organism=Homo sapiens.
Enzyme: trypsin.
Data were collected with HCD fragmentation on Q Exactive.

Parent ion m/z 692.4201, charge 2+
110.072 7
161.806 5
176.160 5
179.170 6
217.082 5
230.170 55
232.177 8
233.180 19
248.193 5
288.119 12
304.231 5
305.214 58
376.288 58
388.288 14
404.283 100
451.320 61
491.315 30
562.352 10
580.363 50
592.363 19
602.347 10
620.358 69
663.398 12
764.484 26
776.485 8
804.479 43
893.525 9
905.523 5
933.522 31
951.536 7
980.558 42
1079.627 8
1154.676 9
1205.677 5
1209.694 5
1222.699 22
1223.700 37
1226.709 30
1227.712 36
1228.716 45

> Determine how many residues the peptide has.
Length: 7 residues.

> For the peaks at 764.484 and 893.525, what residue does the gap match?
Measured gap 129.041 versus residue mass 129.043: a match to glutamate (E).

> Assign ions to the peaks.
451.320 y1; 580.363 y2; 764.484 y4; 893.525 y5; 980.558 y6; 404.283 b1; 491.315 b2; 620.358 b3; 804.479 b5; 933.522 b6; 562.352 y2-H2O; 602.347 b3-H2O; 376.288 a1; 592.363 a3; 776.485 a5; 905.523 a6; 217.082 int(SE); 288.119 int(SEA); 305.214 whole tag

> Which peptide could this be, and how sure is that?
[TMTpro]-VSEAIEK[TMTpro]
Assignment confidence: 0.98

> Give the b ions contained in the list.
b1, b2, b3, b5 and b6.

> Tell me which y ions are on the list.
y1, y2, y4, y5 and y6.

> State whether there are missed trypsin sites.
No, none.

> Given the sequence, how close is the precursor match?
The expected m/z is 692.4206, making the error -0.7 ppm.